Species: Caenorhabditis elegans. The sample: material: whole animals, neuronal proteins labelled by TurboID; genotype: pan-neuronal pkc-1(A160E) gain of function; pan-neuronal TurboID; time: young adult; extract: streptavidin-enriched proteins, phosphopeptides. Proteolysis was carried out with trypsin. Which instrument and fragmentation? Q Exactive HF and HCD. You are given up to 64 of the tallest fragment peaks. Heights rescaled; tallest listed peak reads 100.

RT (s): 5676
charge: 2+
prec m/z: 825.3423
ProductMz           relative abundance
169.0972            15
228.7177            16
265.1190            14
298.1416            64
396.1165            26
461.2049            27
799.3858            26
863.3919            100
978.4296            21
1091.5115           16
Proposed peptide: S(ph)VEYIDPDM(ox)ISER
Certainty: 90%
Precursor mass error: +0.5 ppm
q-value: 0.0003
From protein: JNK-interacting protein (unc-16, P34609)
Location: 544-556
Species: Caenorhabditis elegans
Measured neutral mass: 1648.670 Da
Marked peaks:
ion	m/z
y7	863.3919
y8	978.4296
y9	1091.5115
b3	396.1165
b2-98	169.0972
b3-98	298.1416
b4-98	461.2049